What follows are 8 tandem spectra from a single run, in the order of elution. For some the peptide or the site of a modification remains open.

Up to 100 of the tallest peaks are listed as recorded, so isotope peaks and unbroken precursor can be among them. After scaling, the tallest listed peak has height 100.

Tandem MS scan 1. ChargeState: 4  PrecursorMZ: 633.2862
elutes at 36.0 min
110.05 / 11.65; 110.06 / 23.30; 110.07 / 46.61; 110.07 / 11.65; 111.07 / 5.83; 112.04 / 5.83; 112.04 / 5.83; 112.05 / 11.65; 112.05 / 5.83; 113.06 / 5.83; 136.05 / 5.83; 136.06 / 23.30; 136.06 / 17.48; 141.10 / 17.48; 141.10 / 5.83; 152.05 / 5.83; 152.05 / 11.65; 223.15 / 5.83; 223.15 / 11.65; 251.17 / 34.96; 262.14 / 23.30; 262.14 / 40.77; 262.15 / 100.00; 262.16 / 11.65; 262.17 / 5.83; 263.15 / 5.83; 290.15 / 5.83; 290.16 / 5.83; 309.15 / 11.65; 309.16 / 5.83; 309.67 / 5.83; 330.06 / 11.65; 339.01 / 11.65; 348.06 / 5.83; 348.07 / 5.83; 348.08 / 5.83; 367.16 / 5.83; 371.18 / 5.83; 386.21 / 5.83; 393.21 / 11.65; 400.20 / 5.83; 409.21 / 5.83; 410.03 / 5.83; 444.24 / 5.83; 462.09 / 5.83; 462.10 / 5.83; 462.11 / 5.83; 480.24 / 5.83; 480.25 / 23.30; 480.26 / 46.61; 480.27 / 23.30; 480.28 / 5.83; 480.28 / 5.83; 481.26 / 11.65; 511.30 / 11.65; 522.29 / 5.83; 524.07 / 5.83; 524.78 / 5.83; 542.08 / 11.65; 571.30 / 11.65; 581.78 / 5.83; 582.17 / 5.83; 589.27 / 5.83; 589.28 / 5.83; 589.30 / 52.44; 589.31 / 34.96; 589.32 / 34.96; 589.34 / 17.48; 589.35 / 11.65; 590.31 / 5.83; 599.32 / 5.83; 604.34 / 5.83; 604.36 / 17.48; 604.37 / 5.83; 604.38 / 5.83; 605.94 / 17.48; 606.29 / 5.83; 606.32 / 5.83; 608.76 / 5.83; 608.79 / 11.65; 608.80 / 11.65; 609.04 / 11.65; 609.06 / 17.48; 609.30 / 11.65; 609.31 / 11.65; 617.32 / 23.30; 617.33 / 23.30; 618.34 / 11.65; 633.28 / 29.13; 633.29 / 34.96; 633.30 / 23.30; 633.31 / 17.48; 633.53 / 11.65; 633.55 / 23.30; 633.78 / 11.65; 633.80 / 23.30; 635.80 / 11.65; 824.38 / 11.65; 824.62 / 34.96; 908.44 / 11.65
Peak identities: 262.15 y2 +SR, 604.34 y5 +KVD, 581.78 y10(2+), 480.25 b5, 617.32 b6 +H, 309.16 b6(2+), 393.21 b8(2+) +PA, 824.38 y16-98(2+), 635.80 b14-98(2+), 223.15 a2, 589.32 a6, 608.79 prec-98(4+), 633.28 prec(4+), 110.07 imm H, 263.15 y2 M+1, 609.04 prec-98(4+) M+1
Top hit: HLSAAHPATSGGNS[Phospho]DRDGDKVDSR
Estimated confidence: 45%
Other contenders: HLSAAHPAT[Phospho]SGGNSDRDGDKVDSR 25%; HLSAAHPATS[Phospho]GGNSDRDGDKVDSR 20%
Positional isomers that this scan does not fully resolve.
From protein: BZIP domain-containing protein (CHLRE_10g438850v5, A0A2K3DAD2) | Measured neutral mass: 2529.116 Da

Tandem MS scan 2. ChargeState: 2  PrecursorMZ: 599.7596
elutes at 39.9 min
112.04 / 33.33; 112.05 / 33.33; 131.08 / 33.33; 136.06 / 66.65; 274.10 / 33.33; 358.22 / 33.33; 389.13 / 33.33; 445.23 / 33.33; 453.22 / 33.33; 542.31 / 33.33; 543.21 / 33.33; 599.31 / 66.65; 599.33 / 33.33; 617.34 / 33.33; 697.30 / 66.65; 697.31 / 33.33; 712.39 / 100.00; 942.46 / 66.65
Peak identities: 543.21 y5, 697.30 y7 +GP, 274.10 b3 +SAD, 389.13 b4 +D, 445.23 y5-98, 712.39 y8-98, 942.46 y10-98, 131.08 a2
Top hit: SADDLGPS[Phospho]ASAK
Estimated confidence: 50%
Other contenders: SADDLGPSAS[Phospho]AK 40%
Positional isomers that this scan does not fully resolve.
From protein: WW domain-containing protein (CHLRE_10g444450v5, A0A2K3DAQ3) | Measured neutral mass: 1197.505 Da

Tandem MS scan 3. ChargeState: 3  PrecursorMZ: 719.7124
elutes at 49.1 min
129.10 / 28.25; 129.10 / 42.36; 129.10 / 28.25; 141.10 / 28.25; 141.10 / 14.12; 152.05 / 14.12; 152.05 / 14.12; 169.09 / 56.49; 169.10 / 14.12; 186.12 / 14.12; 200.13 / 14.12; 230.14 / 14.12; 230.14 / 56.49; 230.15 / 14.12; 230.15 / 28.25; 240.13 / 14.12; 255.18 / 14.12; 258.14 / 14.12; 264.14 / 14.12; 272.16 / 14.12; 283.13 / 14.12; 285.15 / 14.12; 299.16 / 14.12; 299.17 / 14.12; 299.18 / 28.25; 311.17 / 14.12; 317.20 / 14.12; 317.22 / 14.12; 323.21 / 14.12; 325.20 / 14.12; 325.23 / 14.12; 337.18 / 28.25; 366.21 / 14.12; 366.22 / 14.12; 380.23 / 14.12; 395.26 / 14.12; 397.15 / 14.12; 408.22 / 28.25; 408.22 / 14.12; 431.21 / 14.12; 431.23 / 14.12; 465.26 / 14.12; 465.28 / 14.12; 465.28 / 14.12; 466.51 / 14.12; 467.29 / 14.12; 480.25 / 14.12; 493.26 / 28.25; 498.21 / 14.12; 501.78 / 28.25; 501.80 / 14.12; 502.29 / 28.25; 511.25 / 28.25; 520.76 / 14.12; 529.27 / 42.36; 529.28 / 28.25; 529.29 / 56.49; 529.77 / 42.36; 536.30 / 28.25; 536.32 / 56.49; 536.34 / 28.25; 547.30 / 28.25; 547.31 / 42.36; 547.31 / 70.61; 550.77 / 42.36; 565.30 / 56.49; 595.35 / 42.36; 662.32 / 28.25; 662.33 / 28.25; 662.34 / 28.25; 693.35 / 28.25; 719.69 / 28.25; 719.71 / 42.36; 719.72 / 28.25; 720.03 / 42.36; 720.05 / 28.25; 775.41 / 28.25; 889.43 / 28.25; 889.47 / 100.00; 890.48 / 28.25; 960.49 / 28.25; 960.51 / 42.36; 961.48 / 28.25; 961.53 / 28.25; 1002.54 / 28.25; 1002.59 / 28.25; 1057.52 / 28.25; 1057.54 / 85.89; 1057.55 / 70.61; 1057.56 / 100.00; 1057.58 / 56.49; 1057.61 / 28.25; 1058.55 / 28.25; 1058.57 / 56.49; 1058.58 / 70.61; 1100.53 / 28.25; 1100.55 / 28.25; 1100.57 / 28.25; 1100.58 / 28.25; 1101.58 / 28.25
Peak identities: 317.22 y3 +VAK, 547.31 y5 +TE, 662.34 y6 +D, 775.41 y7 +L, 889.47 y8 +N, 960.49 y9 +A, 1057.55 y10 +P, 529.28 y10(2+), 230.15 b2 +TK, 397.15 b3 +S[Phospho], 283.13 b5(2+) +PA, 431.21 b8(2+) +KPA, 1100.55 b11 +PAA, 550.77 b11(2+), 129.10 y1-18, 529.29 y5-18, 520.76 y10-17(2+), 299.17 b3-98, 595.35 b6-98, 1002.59 b11-98, 501.78 b11-98(2+), 961.48 b19-18(2+), 311.17 internal APAA, 408.22 internal PAPAA, 465.28 internal PAKPA, 502.29 b11-98(2+) M+1, 890.48 y8 M+1
Top hit: TKS[Phospho]PAKPAPAAPANLDTEVAK
Estimated confidence: 85%
Other contenders: T[Phospho]KSPAKPAPAAPANLDTEVAK 15%
Positional isomers that this scan does not fully resolve.
Elemental formula: C91H154N25O33P | Calculated mass: 2156.0878 Da | Mass error: +12.7 ppm | Bond coverage: 11 of 20 | From protein: PB1 domain-containing protein (CHLRE_10g430501v5, A0A2K3D9U2) | Measured neutral mass: 2156.115 Da

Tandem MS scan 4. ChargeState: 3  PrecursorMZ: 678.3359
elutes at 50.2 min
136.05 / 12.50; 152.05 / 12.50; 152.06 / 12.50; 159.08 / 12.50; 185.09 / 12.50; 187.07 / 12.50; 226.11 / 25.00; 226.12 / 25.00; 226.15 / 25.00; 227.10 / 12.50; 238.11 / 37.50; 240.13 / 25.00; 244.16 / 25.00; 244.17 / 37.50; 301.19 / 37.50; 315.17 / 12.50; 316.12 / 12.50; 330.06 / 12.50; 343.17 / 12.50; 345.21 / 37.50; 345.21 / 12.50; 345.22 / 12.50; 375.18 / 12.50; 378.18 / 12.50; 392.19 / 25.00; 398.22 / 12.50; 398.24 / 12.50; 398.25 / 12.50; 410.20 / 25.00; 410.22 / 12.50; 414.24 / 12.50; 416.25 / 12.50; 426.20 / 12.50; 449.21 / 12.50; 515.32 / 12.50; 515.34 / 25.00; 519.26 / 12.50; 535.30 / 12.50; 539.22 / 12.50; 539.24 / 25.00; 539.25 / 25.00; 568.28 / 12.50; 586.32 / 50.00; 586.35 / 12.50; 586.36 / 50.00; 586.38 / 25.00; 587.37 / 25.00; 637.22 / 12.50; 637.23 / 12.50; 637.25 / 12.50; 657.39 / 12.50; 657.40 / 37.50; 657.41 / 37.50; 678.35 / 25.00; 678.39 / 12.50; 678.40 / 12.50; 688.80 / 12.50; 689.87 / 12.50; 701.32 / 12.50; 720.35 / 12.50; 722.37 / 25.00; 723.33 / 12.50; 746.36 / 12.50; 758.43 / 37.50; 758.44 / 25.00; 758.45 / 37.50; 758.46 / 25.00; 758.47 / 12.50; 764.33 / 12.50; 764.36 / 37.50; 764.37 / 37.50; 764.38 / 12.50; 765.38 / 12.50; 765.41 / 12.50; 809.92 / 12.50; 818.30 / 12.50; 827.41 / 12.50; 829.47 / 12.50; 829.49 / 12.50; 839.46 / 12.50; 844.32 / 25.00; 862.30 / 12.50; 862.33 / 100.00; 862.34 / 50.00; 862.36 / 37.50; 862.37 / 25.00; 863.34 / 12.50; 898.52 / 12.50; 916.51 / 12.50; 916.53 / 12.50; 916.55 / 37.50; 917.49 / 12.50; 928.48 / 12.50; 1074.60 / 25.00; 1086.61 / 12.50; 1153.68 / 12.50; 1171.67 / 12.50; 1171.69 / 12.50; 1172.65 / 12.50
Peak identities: 244.17 y2 +PK, 345.21 y3 +T, 416.25 y4 +A, 515.32 y5 +V, 586.35 y6 +A, 657.39 y7 +A, 758.44 y8 +T, 829.49 y9 +A, 916.51 y10 +S, 1074.60 y12 +SA, 586.32 y13(2+) +P, 240.13 b2 +[Gln->pyro-Glu]-QK, 637.22 b5 +S[Phospho]TE, 862.33 b7 +PQ, 688.80 b13(2+), 398.24 y4-18, 689.87 y15-18(2+), 410.20 b4-98, 539.25 b5-98, 764.36 b7-98, 844.32 b7-18, 315.17 internal ATAA
Top hit: [Gln->pyro-Glu]-QKS[Phospho]TEPQPSASATAAVATPK
Estimated confidence: 65%
Other contenders: [Gln->pyro-Glu]-QKST[Phospho]EPQPSASATAAVATPK 35%
Positional isomers that this scan does not fully resolve.
From protein: Gliding motility related CaM kinase (CHLRE_16g665364v5, Q6V8K6) | Measured neutral mass: 2031.986 Da

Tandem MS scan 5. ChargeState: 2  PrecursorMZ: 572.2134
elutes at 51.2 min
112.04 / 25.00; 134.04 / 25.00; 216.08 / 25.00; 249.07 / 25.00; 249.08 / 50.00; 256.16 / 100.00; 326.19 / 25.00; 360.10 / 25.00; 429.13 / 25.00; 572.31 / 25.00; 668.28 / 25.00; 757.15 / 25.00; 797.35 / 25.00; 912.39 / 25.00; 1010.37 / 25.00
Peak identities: 249.07 y2 +DD, 256.16 b3 +GVV, 1010.37 b9, 360.10 y3-18, 757.15 y6-18, 912.39 b9-98
Top hit: GVVLS[Phospho]DDEDD
Estimated confidence: 90%
Elemental formula: C42H67N10O25P | Calculated mass: 1142.4016 Da | Mass error: +9.3 ppm | Bond coverage: 3 of 9 | From protein: RNA polymerase-associated protein LEO1 (CHLRE_16g694204v5, A0A2K3CSD5) | Measured neutral mass: 1142.412 Da

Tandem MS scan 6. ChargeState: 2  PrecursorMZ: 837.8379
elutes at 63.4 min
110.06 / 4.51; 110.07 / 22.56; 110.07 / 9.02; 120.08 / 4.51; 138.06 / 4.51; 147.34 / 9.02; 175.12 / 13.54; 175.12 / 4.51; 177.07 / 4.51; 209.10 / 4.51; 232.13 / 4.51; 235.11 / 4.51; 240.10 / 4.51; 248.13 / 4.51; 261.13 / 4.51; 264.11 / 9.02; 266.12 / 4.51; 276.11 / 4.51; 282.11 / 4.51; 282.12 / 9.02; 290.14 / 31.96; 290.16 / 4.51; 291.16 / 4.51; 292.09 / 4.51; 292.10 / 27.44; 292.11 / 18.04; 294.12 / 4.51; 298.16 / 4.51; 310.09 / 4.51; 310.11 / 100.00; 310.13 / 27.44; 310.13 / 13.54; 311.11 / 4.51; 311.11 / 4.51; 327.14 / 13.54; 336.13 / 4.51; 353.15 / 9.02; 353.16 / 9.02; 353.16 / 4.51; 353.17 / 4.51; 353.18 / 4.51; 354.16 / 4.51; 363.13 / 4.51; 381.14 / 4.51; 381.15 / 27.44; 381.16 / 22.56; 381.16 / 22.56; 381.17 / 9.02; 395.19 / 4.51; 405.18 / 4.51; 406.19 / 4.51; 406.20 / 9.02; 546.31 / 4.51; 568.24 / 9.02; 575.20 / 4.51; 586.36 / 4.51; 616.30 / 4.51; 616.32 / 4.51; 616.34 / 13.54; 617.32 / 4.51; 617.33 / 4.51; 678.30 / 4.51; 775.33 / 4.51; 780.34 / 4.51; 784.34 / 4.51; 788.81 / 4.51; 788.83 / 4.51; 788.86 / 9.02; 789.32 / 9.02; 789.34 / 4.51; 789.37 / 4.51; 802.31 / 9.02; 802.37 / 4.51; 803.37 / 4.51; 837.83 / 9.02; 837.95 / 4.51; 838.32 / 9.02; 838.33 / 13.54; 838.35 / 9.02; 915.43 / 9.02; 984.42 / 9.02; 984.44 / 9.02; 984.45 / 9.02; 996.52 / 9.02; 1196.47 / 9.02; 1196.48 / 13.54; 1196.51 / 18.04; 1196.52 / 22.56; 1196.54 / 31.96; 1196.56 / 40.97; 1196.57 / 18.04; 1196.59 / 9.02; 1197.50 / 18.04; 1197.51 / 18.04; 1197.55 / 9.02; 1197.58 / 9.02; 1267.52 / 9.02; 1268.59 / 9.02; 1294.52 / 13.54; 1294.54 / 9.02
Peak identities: 175.12 y1 +R, 290.14 y2 +D, 405.18 y3 +D, 568.24 y4 +Y, 915.43 y7 +LSF, 1294.52 y10 +PDS[Phospho], 310.11 b3 +DGH, 381.15 b4 +A, 784.34 y6-18, 984.44 y8-98, 1196.52 y10-98, 292.10 b3-18, 775.33 b8-98, 282.12 a3, 788.83 prec-98(2+), 837.83 prec(2+), 110.07 imm H, 120.08 imm F, 789.34 prec-98(2+) M+1, 838.33 prec(2+) M+1
Top hit: DGHAPDS[Phospho]LSFYDDR
Estimated confidence: 65%
Other contenders: DGHAPDSLS[Phospho]FYDDR 35%
Positional isomers that this scan does not fully resolve.
From protein: Uncharacterized protein (CHLRE_08g382800v5, A0A2K3DI58) | Measured neutral mass: 1673.661 Da

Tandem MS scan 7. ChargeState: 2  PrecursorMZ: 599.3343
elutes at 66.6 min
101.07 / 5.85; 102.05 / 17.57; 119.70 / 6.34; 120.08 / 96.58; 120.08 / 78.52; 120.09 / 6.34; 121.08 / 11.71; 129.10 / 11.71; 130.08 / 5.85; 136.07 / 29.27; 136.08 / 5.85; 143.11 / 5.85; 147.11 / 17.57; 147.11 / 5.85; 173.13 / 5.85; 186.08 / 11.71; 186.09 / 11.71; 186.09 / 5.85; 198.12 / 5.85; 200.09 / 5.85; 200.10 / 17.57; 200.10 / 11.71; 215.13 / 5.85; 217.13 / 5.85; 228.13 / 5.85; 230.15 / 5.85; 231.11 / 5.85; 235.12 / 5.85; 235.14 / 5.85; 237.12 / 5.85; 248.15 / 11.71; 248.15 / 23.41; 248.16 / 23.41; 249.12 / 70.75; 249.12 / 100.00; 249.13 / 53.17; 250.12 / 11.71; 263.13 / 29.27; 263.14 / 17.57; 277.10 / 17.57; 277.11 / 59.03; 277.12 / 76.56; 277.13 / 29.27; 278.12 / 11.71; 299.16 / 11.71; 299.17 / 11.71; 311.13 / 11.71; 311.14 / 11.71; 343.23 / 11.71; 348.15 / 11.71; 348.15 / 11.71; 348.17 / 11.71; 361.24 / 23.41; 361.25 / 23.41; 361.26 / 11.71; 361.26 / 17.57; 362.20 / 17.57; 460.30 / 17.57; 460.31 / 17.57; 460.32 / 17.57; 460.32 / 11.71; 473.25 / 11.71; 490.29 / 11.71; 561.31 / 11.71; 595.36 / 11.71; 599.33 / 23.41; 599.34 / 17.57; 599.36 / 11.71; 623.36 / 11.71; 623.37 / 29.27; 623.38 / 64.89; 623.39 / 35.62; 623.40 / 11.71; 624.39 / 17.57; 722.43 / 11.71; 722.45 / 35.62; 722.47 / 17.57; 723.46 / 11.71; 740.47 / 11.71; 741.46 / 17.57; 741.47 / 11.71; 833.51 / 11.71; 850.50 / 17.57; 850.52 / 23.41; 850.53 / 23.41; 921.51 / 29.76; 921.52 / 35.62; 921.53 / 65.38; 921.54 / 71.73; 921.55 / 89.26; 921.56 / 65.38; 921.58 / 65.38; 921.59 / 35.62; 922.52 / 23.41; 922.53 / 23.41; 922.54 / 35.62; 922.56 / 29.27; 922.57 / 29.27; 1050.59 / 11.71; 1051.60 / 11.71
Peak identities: 147.11 y1 +K, 248.16 y2 +T, 361.24 y3 +L, 460.32 y4 +V, 623.37 y5 +Y, 722.45 y6 +V, 850.50 y7 +Q, 921.54 y8 +A, 1050.59 y9 +E, 277.12 b2 +FE, 348.15 b3 +A, 129.10 y1-18, 130.08 y1-17, 230.15 y2-18, 343.23 y3-18, 249.12 a2, 599.33 prec(2+), 299.17 internal AQV, 120.08 imm F, 121.08 imm F M+1, 250.12 a2 M+1, 1051.60 y9 M+1
Top hit: FEAQVYVLTK
Estimated confidence: 99%
Elemental formula: C57H88N12O16 | Calculated mass: 1196.6441 Da | Mass error: +8.3 ppm | Bond coverage: 9 of 9 | From protein: Elongation factor Tu, chloroplastic (tufA, P17746) | Measured neutral mass: 1196.654 Da

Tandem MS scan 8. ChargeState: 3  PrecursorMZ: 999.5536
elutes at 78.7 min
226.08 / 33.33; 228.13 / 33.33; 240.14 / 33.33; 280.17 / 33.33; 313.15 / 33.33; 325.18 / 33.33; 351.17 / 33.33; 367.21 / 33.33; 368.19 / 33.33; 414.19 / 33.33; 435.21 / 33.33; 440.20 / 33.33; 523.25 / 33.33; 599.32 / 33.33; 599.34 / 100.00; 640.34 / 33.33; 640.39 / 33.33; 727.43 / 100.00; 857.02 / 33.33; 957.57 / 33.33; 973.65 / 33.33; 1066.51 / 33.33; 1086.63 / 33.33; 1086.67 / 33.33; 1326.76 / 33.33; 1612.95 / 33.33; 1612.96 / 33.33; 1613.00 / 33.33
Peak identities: 599.34 y6, 727.43 y7 +K, 1086.67 y10 +LFV, 1612.95 y15, 957.57 y18(2+) +TTV, 228.13 b2 +IN, 325.18 internal PNL
Top hit: INNQNGSAGNLTTVPTNTILFVKPNLGAK
Estimated confidence: 60%
Measured neutral mass: 2995.639 Da

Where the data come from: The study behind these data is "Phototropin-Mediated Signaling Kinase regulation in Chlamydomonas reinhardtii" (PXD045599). Sample species: Chlamydomonas reinhardtii. Cleavage enzyme: trypsin. The mass spectrometer was TripleTOF 5600.